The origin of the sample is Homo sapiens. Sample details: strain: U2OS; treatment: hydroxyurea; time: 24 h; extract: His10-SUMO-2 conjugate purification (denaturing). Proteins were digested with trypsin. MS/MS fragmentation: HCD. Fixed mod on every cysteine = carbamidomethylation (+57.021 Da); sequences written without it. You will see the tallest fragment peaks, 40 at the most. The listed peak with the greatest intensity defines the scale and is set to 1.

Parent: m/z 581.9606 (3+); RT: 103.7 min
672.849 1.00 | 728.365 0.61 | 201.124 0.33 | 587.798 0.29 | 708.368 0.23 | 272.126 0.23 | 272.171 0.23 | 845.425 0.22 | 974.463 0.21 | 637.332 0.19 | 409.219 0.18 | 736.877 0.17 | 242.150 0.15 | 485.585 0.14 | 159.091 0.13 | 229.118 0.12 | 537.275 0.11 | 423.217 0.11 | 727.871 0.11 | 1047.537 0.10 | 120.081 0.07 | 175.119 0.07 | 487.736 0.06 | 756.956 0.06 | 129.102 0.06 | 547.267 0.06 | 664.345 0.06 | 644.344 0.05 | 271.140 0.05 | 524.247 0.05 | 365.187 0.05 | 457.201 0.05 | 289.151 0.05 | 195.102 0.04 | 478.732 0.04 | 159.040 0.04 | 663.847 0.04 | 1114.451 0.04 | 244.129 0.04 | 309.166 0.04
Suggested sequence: (+43.01)-DLQGLTVEHAIDSFR, probability 0.99
Modified residues: carbamylation on the N-terminus; Formula: C75H118N22O26; Calculated mass: 1742.8588 Da; Error: +0.7 ppm; Species: Homo sapiens; Precursor neutral mass: 1742.860 Da; Order not shown by the fragments: S13-F14
Assignments: 672.85 (y12++); 728.37 (y13-NH3++); 201.12 (int(TV)); 587.80 (y10++); 708.37 (y6+); 272.13 (b2+); 845.43 (y7+); 974.46 (y8+); 637.33 (y5+); 409.22 (y3+); 736.88 (y13++); 242.15 (int(LQ)); 229.12 (int(VE)); 537.28 (y9++); 423.22 (y7++); 727.87 (y13-H2O++); 120.08 (Imm-F); 175.12 (y1+); 487.74 (y8++); 664.35 (y12-NH3++); 644.34 (y11++); 524.25 (y4+); 457.20 (b4+); 478.73 (y8-H2O++); 159.04 (b1+); 663.85 (y12-H2O++); 244.13 (a2+)